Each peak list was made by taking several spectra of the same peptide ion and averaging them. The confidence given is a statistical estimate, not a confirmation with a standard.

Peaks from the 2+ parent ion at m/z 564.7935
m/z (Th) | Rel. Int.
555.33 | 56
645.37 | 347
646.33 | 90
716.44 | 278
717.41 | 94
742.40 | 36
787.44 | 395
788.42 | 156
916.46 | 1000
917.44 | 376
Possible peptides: {"IVEAAHEFGR": "90%"}
Modified residues: none
Source protein: NAD(P) transhydrogenase subunit alpha (pntA, P07001)
Position in protein: 142-151
Species: Escherichia coli
Labelled peaks:
| m/z | ion |
|---|---|
| 645.37 | y5 |
| 646.33 | y5 isotope |
| 716.44 | y6 |
| 717.41 | y6 isotope |
| 787.44 | y7 |
| 788.42 | y7 isotope |
| 916.46 | y8 |
| 917.44 | y8 isotope |

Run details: Organism: Escherichia coli. Fragmentation mode: HCD. The fragment scans are low resolution (about ±0.5 m/z).